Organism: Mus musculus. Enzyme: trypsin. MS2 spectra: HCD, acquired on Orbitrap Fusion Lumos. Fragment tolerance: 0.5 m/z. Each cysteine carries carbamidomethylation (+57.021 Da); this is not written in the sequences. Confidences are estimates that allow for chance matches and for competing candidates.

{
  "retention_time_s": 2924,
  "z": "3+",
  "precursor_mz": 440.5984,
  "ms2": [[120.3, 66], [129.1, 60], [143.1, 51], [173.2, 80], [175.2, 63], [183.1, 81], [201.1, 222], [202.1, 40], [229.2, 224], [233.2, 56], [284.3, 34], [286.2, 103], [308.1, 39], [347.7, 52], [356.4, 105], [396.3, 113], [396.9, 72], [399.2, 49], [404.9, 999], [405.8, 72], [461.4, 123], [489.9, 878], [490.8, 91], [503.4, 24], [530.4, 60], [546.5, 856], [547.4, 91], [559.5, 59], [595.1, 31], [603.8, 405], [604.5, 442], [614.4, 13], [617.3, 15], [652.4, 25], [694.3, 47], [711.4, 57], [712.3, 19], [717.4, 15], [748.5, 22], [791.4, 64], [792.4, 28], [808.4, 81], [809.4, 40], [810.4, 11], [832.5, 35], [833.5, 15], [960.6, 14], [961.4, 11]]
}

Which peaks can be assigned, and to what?
y1 +R: 175.2
y5: 614.4
y6 +P: 711.4
y6^2: 356.4
y7 +P: 808.4
y7^2: 404.9
y8^2 +L: 461.4
y9^2 +G: 489.9
y10^2 +I: 546.5
y11^2 +D: 603.8
b2 +ID: 229.2
b4 +IG: 399.2
y7-NH3: 791.4
a2: 201.1
y6 iso1: 712.3
y7-NH3 iso1: 792.4
y7 iso1: 809.4

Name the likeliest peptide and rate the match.
* IDIGLPPPRVSR: 99%

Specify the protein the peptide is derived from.
Large ribosomal subunit protein mL38 (Mrpl38, Q8K2M0), residues 88 to 99.

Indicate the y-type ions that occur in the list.
y1, y5, y6, y7, y8, y9, y10 and y11.

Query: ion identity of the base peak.
The peak at m/z 404.9 belongs to y7^2, i.e. the last 7 residues (PPPRVSR), charge 2+.

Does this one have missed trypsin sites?
Yes: after R9 (1 in all).